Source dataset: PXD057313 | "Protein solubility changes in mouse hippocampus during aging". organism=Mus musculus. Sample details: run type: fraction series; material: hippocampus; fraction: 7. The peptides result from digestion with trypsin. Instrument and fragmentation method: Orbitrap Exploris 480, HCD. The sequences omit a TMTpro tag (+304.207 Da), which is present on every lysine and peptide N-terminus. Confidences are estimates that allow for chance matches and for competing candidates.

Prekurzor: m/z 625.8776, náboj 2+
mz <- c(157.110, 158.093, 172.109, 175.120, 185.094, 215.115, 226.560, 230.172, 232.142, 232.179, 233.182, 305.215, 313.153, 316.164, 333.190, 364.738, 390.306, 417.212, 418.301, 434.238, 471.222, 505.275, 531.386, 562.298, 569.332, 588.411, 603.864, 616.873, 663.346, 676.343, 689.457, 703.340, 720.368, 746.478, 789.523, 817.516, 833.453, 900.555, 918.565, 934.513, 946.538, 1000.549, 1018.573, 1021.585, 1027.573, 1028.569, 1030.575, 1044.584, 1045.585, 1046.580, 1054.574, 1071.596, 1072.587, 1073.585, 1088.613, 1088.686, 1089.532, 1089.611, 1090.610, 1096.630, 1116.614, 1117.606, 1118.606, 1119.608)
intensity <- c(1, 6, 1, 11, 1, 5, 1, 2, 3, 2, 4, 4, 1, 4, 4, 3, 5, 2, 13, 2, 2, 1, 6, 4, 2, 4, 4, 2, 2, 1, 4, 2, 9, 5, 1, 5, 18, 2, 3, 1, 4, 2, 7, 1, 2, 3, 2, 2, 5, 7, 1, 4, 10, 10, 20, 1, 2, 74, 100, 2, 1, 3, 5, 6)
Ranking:
1. LLGTGATTGR (prob. 99%)
Mods: only the fixed ones | Monoisotopic mass: 1249.7315 Da | Precursor error: +7.3 ppm | Matched intensity: 30% | From protein: SH3 and multiple ankyrin repeat domains protein 3 (Shank3, Q4ACU6) | Location: 1058-1067 | Observed mass: 1249.741 Da | Order not fixed by the main ion series: none
Labelled peaks:
| m/z | ion |
|---|---|
| 833.453 | y9 |
| 418.301 | b1 |
| 175.120 | y1 |
| 720.368 | y8 |
| 158.093 | y1-NH3 |
| 531.386 | b2 |
| 390.306 | a1 |
| 746.478 | b5 |
| 215.115 | y2-NH3 |
| 817.516 | b6 |
| 316.164 | y3-NH3 |
| 305.215 | intact tag |
| 333.190 | y3 |
| 562.298 | y6 |
| 588.411 | b3 |
| 689.457 | b4 |
| 918.565 | b7 |
| 232.142 | y2 |
| 616.873 | prec-H2O^2+ |
| 900.555 | b7-H2O |
| 417.212 | y4-NH3 |
| 434.238 | y4 |
| 703.340 | y8-NH3 |
| 663.346 | y7 |
| 789.523 | a6 |
| 505.275 | y5 |
| 157.110 | y1-H2O |